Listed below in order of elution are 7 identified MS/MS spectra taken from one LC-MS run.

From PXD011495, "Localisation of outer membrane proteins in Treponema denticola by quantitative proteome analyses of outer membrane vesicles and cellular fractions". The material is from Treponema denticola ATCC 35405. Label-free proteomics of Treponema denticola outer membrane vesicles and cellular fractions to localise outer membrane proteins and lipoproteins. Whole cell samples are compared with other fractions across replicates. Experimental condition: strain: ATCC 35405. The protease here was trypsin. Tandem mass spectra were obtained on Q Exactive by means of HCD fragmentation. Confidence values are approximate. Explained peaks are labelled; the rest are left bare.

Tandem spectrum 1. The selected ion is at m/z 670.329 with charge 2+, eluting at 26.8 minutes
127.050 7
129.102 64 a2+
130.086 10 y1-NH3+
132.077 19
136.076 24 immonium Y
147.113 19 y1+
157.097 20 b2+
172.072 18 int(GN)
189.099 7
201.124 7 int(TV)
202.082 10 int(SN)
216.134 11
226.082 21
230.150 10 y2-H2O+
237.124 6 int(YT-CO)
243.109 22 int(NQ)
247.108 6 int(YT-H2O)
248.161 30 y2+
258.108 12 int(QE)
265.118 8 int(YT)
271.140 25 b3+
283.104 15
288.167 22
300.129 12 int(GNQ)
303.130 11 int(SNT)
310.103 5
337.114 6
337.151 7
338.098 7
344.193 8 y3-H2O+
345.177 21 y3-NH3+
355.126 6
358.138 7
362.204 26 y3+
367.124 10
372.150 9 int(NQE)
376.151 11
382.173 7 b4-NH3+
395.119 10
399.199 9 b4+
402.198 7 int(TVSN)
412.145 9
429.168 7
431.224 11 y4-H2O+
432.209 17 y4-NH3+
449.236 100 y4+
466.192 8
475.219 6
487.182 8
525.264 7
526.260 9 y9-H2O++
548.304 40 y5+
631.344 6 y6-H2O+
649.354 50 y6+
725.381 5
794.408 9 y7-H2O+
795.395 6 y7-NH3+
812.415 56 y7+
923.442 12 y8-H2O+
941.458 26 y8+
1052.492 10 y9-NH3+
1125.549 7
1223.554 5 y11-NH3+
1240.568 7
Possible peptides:
#1 VGNQEYTVSNTK	99%
Formula: C56H90N16O22
Order not shown by the fragments: V1-G2

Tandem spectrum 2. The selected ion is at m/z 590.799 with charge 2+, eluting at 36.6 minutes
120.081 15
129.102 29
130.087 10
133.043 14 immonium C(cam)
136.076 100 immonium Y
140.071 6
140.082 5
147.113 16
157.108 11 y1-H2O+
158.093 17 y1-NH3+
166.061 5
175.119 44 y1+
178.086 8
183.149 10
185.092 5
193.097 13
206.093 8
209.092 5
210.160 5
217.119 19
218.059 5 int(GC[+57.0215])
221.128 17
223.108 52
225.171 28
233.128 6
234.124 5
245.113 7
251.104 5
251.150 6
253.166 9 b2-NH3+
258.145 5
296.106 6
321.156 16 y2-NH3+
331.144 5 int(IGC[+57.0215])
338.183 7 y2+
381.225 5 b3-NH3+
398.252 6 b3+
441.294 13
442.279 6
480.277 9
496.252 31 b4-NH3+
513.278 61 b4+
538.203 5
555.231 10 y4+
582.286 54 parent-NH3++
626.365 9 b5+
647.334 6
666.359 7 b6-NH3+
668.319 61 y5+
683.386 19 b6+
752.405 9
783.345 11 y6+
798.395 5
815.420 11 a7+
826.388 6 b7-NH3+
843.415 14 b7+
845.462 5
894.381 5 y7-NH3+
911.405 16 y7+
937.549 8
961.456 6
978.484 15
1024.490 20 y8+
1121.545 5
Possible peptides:
#1 RLQDIGC[+57.0215]YR	99%
Formula: C49H81N17O15S
Order not shown by the fragments: none

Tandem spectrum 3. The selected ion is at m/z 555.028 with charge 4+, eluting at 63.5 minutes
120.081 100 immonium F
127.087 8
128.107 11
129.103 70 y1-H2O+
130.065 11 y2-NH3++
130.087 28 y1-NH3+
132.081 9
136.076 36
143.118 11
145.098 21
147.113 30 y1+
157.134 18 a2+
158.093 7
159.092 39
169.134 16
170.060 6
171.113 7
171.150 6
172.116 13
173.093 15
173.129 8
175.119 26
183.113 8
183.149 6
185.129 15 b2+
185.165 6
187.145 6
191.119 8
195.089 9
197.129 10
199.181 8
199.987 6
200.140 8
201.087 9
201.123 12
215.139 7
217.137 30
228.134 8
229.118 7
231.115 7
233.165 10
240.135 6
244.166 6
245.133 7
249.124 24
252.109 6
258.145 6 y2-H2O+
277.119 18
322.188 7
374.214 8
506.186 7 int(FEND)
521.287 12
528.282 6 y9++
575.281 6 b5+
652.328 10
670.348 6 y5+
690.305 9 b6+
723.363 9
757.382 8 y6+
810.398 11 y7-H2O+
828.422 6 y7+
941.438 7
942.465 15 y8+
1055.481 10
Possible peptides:
#1 LAFENDPVEFINASHKEEK	99%
Formula: C99H149N25O33
Order not shown by the fragments: L1-A2, F3-N5, P7-F10, H15-E18

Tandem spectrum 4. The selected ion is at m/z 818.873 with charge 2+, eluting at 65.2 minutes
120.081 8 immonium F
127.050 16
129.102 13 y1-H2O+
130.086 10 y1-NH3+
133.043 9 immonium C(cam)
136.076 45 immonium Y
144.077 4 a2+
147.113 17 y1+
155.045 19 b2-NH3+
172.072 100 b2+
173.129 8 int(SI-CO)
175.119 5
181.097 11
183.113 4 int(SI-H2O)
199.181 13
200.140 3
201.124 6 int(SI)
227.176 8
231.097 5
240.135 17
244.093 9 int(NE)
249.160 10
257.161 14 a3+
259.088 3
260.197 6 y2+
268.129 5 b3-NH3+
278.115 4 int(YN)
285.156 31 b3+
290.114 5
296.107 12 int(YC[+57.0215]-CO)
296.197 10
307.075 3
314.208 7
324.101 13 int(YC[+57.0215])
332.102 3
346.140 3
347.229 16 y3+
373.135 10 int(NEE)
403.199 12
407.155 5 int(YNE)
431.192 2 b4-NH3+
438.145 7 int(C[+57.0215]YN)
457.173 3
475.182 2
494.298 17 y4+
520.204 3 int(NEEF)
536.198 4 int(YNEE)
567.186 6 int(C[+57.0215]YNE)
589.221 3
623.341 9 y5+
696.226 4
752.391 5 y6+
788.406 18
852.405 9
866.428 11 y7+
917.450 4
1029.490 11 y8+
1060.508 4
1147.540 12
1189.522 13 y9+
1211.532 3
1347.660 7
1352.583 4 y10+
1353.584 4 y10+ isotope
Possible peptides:
#1 GNLYC[+57.0215]YNEEFSIK	99%
Formula: C73H105N17O24S
Order not shown by the fragments: G1-N2

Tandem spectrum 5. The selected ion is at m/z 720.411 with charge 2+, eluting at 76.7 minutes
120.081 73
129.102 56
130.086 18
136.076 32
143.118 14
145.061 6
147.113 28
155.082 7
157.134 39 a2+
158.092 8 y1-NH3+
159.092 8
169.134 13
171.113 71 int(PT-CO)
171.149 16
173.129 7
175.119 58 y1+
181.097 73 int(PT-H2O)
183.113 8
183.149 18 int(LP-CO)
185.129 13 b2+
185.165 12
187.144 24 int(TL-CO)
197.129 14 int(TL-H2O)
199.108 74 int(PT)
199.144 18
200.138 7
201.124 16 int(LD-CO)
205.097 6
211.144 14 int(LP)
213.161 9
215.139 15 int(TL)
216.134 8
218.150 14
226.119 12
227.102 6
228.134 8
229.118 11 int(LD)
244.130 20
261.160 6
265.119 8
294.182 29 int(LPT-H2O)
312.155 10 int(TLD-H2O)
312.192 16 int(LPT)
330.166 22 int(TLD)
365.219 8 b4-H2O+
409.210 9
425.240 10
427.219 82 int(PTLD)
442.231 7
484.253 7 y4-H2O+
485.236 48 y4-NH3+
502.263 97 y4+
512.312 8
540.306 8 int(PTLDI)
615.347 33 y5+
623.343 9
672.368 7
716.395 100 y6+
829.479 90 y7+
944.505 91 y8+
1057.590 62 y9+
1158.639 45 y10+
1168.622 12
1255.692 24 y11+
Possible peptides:
#1 ALPTLDITIPTER	99%
Formula: C64H110N16O21
Order not shown by the fragments: A1-L2, P10-E12

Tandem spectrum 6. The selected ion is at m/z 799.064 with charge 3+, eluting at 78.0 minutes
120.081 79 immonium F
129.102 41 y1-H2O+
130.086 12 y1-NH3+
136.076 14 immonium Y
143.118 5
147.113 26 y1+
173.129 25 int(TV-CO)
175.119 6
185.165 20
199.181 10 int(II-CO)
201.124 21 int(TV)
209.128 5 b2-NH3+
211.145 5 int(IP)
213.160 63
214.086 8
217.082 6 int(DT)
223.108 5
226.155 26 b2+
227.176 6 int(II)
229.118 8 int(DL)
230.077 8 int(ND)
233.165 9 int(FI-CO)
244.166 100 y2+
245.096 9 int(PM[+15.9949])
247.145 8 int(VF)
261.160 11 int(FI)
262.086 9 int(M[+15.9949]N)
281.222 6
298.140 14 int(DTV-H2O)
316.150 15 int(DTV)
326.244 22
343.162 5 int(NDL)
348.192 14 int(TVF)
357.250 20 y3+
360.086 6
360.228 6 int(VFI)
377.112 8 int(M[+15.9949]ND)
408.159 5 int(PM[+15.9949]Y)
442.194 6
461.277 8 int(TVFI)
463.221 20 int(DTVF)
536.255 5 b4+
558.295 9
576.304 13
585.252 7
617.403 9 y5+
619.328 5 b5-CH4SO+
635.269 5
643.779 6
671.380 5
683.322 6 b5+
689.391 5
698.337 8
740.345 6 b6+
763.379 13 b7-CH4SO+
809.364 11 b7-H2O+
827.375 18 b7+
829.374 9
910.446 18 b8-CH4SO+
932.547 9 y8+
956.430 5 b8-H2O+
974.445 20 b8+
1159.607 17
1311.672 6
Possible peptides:
#1 KPM[+15.9949]YFGSFM[+15.9949]NDLDTVFIIPK	99%
Formula: C112H167N23O31S2
Order not shown by the fragments: K1-P2, M3-Y4, M9-L12, D13-V15, F16-I17

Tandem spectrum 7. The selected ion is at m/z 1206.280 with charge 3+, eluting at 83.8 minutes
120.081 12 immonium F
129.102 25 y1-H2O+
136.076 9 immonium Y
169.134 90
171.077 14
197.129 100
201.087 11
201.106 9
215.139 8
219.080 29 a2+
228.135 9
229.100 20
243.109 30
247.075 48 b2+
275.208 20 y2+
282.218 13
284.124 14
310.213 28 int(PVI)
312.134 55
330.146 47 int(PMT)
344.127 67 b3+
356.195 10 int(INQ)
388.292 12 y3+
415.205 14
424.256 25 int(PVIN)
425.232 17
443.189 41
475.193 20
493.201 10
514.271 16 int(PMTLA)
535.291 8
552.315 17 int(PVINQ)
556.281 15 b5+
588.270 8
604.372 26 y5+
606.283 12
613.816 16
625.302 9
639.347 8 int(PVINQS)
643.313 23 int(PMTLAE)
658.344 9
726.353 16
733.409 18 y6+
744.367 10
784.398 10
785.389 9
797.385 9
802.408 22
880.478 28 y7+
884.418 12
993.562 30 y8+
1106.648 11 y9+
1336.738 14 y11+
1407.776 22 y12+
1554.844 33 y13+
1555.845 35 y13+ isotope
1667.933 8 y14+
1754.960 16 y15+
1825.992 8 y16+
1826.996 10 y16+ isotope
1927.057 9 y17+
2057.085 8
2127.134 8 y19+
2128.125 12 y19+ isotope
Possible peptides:
#1 DMPVINQSYPMTLAETASIFAETILFESEIKK	99%
Formula: C163H258N36O52S2
Order not shown by the fragments: D1-M2, V4-I5, N6-L13, A14-E15, E22-T23, S28-E29